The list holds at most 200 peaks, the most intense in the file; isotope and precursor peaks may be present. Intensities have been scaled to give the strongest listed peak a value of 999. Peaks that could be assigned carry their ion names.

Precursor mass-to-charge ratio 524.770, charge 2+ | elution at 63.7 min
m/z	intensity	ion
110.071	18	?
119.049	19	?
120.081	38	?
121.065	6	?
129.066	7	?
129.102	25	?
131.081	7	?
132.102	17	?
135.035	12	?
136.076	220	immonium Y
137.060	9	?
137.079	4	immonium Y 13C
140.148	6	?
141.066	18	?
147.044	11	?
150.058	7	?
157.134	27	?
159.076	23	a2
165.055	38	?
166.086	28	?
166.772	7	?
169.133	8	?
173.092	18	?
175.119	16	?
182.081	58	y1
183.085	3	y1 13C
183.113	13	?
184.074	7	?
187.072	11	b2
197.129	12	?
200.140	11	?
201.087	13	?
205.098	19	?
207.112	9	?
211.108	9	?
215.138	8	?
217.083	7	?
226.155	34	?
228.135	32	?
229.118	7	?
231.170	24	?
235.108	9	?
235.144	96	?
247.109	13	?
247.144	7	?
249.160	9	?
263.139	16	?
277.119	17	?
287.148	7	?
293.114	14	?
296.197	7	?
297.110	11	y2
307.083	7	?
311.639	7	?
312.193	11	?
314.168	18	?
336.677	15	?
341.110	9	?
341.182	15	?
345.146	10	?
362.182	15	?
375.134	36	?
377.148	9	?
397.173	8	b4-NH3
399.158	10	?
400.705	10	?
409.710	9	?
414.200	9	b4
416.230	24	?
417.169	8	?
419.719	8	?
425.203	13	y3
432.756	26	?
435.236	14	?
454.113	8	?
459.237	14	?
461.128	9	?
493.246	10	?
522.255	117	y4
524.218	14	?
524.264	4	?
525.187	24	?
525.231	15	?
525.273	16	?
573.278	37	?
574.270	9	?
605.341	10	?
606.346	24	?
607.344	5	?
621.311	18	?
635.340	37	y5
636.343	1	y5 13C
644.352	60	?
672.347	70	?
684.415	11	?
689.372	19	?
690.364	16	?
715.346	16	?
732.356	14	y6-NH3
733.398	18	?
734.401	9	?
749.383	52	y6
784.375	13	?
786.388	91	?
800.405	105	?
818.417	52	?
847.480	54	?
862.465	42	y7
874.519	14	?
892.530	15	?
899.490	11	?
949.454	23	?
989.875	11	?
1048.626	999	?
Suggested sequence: GEINLPKDY
Confidence: high, 99%
Modifications: none
Theoretical neutral mass: 1047.5237 Da
Share of listed intensity explained: 18%
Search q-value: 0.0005
Protein match: E3 ubiquitin-protein ligase RNF213 (RNF213, Q63HN8)
Position in protein: 4847-4855
Taxon: Homo sapiens
Stretches of unproven order: G1-E2

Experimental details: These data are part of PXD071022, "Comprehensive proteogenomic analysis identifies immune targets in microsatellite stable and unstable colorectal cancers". Sampled organism(s): Homo sapiens. Experimental condition: material: primary tumor tissue (sigmoid colon); clinical group: colon adenocarcinoma; extract: HLA class I peptides (W6/32 immunoprecipitation). The samples were not digested with a protease. The instrument was Orbitrap Ascend.